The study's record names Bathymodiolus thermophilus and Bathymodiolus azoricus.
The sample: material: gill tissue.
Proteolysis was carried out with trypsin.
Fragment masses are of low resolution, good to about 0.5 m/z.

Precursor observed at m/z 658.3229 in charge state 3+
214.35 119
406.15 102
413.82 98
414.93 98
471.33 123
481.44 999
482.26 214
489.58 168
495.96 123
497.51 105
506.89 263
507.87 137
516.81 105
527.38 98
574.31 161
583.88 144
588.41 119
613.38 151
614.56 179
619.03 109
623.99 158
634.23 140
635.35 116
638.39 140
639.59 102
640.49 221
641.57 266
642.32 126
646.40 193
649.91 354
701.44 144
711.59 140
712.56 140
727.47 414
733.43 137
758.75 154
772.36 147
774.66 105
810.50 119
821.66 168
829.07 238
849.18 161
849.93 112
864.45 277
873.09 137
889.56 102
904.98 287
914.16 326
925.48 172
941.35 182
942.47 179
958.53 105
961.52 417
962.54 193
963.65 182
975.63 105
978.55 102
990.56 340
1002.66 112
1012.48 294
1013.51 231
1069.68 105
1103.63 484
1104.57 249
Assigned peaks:
* 733.43 = y7
* 864.45 = y8 +M
* 961.52 = y9 +P
* 481.44 = y9++
* 516.81 = y10++ +A
* 574.31 = y11++ +D
* 623.99 = y12++ +V
* 727.47 = b6
* 413.82 = b7++ +V
* 941.35 = b8 +D
* 471.33 = b8++
* 1012.48 = b9 +A
* 506.89 = b9++
* 772.36 = b14++
* 829.07 = b15++ +L
* 914.16 = b17++ +GI
* 962.54 = y9 M+1
* 1013.51 = b9 M+1
Candidate peptides:
#1 HSM(+15.99)ELLVDAPMDMGLGIK (0.99)
Modified residues: oxidation on M3
Elemental formula: C84H141N21O27S3
Theoretical neutral mass: 1971.9468 Da
Bond coverage: 9 of 17
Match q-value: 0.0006
Measured neutral mass: 1971.947 Da